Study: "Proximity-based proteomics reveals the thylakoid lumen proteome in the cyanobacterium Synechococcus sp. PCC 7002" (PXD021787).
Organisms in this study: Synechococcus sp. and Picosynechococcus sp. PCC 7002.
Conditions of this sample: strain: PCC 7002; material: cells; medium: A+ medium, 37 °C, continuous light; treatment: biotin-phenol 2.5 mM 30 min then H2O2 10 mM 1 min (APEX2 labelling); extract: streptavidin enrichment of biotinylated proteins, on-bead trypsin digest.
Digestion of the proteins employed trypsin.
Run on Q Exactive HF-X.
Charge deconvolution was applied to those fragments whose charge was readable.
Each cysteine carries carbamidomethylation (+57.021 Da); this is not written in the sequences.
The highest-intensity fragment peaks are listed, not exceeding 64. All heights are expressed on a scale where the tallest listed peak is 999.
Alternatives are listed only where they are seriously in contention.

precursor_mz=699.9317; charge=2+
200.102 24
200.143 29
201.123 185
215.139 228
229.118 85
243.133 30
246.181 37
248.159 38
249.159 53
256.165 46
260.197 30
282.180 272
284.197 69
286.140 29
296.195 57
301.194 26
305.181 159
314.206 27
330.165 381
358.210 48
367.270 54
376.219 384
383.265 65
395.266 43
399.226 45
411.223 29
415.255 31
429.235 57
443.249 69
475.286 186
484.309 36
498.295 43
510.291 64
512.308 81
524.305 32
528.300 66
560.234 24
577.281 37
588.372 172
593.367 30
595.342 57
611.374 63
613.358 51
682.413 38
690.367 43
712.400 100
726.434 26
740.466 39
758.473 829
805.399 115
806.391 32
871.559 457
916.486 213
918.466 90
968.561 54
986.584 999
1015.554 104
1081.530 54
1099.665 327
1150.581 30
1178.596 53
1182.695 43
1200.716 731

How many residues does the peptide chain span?
Peptide length = 14 residues.

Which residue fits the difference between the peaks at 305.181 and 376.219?
That is a gap of 71.038, so it matches alanine (A) (residue mass 71.037).

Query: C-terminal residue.
Residue: lysine (K).

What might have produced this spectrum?
VVTLDIGLLVAGTK
ID confidence: 0.99

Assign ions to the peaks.
* 986.584 = y10
* 758.473 = y8
* 1200.716 = y12
* 871.559 = y9
* 376.219 = y4
* 330.165 = internal TLD
* 1099.665 = y11
* 282.180 = b3-H2O
* 215.139 = internal TL
* 475.286 = y5
* 201.123 = internal VT
* 588.372 = y6
* 305.181 = y3
* 229.118 = internal LD
* 443.249 = internal TLDI
* 284.197 = internal IGL
* 528.300 = b5
* 383.265 = internal GLLV
* 510.291 = b5-H2O
* 296.195 = internal VTL-H2O
* 429.235 = internal VTLD
* 358.210 = y4-H2O
* 1182.695 = y12-H2O
* 395.266 = b4-H2O
* 740.466 = y8-H2O
* 248.159 = y2
* 286.140 = internal DIG
* 314.206 = internal VTL

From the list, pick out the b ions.
b5.

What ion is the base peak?
The peak at m/z 986.584 comes from y10, that is, the last 10 residues (DIGLLVAGTK), charge 1+.